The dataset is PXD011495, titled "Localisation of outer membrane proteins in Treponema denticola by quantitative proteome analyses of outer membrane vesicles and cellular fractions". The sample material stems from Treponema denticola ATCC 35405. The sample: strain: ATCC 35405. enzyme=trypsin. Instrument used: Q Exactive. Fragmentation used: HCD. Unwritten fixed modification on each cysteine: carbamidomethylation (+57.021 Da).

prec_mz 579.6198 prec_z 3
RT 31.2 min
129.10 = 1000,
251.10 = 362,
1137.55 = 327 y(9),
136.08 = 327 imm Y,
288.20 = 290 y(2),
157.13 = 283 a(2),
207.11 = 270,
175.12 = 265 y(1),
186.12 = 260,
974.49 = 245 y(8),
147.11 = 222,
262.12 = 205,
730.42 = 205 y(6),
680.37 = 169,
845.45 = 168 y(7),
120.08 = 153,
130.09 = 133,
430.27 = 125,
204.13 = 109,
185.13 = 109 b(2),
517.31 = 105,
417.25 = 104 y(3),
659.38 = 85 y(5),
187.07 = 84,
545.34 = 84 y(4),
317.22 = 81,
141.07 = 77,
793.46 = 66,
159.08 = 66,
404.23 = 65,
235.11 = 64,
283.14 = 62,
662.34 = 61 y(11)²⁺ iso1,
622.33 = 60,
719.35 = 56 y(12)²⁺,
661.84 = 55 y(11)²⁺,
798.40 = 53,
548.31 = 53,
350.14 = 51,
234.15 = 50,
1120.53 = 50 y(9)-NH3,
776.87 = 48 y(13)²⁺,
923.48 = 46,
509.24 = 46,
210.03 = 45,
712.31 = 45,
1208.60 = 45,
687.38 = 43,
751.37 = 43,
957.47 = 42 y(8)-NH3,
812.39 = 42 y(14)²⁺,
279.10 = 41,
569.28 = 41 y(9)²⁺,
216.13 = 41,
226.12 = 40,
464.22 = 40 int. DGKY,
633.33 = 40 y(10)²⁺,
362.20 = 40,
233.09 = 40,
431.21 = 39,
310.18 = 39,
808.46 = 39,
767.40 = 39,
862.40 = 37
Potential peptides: {"LADDGKYEDANKELR": "99%"}
Modified residues: none; Elemental formula: C73H117N21O28; Error: -0.1 ppm; Bonds covered: 14 of 14; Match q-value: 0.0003; From protein: Protein-export membrane protein SecF (secF, Q73PW5); Residues: 185-199; Order taken from the database: none